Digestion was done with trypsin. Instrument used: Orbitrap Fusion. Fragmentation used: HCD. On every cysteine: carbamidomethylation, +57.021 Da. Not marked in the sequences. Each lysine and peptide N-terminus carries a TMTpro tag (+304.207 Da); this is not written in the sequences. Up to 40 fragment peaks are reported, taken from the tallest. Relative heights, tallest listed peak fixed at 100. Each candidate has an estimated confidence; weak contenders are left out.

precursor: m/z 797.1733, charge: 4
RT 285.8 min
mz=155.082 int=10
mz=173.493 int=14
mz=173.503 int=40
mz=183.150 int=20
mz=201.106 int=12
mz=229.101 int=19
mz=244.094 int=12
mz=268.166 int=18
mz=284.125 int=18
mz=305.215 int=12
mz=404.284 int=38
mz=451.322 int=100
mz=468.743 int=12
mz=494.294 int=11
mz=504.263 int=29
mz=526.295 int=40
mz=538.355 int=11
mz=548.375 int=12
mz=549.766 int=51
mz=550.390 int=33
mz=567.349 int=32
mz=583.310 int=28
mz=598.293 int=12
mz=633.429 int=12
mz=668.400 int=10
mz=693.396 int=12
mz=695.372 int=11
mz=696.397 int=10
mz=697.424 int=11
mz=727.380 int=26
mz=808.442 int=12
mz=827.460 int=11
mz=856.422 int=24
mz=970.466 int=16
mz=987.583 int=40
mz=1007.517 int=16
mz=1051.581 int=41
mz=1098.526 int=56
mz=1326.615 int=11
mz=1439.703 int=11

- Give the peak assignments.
  451.322: y1, 550.390: y2, 697.424: y3, 1051.581: y7, 526.295: y7^2, 404.284: b1, 567.349: b2, 727.380: b3, 856.422: b4, 970.466: b5, 1098.526: b6, 1326.615: b8, 1439.703: b9, 633.429: y3-CH4SO, 987.583: y7-CH4SO, 494.294: y7-CH4SO^2, 155.082: int PG, 201.106: int PM-CO, 229.101: int PM, 244.094: int EN, 268.166: int PIG, 284.125: int PGE, 583.310: int PIGLSD, 305.215: intact tag

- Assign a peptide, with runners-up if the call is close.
  1. VYCENQPMLPIGLSDIPGEAM[+15.9949]VK (90%)

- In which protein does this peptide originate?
  Casein kinase II subunit beta (Csnk2b, P67871), residues 112 to 134; number of other genes with the same peptide: 1.

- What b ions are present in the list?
  b1, b2, b3, b4, b5, b6, b8 and b9.

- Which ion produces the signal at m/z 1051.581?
  That's y7 at m/z 1051.581, in other words the last 7 residues (PGEAMVK), charge 1+.